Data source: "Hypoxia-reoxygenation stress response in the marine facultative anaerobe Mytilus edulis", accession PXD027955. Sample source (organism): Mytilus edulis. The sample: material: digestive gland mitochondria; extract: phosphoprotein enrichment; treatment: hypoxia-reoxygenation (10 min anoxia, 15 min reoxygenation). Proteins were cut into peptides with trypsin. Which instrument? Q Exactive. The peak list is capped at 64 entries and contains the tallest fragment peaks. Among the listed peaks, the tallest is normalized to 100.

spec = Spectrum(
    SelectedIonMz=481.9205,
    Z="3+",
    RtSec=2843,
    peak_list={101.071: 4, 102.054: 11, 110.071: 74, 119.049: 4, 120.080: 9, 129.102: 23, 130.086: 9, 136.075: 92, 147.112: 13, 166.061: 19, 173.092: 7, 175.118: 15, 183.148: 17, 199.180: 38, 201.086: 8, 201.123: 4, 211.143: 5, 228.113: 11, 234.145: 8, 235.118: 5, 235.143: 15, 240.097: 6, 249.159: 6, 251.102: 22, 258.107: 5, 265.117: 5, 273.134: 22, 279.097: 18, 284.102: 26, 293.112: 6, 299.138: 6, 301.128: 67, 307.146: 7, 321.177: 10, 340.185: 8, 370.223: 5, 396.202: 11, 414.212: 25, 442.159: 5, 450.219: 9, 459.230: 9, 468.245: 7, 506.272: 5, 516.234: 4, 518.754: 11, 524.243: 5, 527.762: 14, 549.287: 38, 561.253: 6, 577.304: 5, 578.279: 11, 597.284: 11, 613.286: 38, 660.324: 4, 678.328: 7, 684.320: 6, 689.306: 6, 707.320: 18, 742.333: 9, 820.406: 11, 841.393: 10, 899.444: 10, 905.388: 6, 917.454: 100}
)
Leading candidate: LLYHPIEQESSK
Certainty: 99%
Could also be: -
Formula: C65H102N16O21
Calculated monoisotopic mass: 1442.7405 Da
Matched intensity: 66%
Bond coverage: 9 of 11
Measured neutral mass: 1442.740 Da
Annotation:
101.071  Imm-Q
102.054  Imm-E
110.071  Imm-H
129.102  y1-H2O
130.086  y1-NH3
136.075  Imm-Y
147.112  y1
183.148  internal PI-CO
199.180  a2
211.143  internal PI
234.145  y2
235.118  internal HP
240.097  internal EQ-H2O
258.107  internal EQ
273.134  internal YH-CO
301.128  internal YH
321.177  y3
340.185  internal PIE
414.212  internal LYH
450.219  y4
459.230  y8++
468.245  internal PIEQ
518.754  y9-H2O++
527.762  y9++
561.253  y5-NH3
578.279  y5
597.284  internal PIEQE
684.320  internal PIEQES
689.306  y6-H2O
707.320  y6
820.406  y7
899.444  y8-H2O
917.454  y8